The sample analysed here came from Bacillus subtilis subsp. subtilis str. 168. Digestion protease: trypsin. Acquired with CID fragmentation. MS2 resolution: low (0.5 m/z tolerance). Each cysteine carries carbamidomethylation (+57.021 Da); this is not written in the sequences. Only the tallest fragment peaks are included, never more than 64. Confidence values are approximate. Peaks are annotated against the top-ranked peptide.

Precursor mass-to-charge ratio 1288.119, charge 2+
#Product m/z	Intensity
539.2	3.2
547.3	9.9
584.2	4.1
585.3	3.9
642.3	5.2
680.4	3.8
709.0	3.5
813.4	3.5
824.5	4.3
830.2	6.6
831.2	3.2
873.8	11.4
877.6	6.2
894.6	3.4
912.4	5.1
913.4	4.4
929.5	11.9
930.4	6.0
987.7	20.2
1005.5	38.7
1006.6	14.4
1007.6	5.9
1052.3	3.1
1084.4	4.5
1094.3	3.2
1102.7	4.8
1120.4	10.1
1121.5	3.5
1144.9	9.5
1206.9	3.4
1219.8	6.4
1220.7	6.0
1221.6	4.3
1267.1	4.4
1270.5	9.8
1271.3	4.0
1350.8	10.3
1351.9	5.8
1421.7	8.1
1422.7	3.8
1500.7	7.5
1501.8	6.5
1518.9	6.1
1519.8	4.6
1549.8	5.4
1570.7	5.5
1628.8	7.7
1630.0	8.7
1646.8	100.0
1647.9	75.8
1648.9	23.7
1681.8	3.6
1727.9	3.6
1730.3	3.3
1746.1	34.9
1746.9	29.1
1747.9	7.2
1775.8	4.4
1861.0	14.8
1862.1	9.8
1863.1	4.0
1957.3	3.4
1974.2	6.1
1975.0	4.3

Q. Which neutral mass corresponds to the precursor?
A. It is 2574.223 Da, since (m/z − 1.00728) × 2 gives that value.

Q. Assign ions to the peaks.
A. y4 = 547.3, y8 = 1005.5, y9 +D = 1120.4, y10 +V = 1219.8, y11 +M = 1350.8, y12 +A = 1421.7, y13 +Q = 1549.8, y14 +P = 1646.8, y15 +V = 1746.1, y15^2 = 873.8, y16 +D = 1861.0, y17 +I = 1974.2, y18^2 +E = 1052.3, y20^2 +NA = 1144.9, b9 = 929.5, b15 = 1570.7, y9-H2O = 1102.7, y14-H2O = 1628.8, y14-NH3 = 1630.0, y15-H2O = 1727.9, b6-H2O = 584.2, b8-NH3 = 813.4, b9-NH3 = 912.4, y17^2 or y8-H2O = 987.7, b9 iso1 = 930.4, y8 iso1 = 1006.6, y9 iso1 = 1121.5, y10 iso1 = 1220.7, y11 iso1 = 1351.9, y12 iso1 = 1422.7, y14 iso1 = 1647.9, y15 iso1 = 1746.9, y16 iso1 = 1862.1, y17 iso1 = 1975.0

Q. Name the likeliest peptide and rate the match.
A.
* ASENAEIDVPQAMVDTELDRMLK 0.99

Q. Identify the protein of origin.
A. Trigger factor (tig, P80698), residues 296 to 318.

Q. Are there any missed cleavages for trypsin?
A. After R20; 1 in total.

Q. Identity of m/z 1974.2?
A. m/z 1974.2 is assigned as y17, that is, the last 17 residues (IDVPQAMVDTELDRMLK), charge 1+.

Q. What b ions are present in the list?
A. b9 and b15.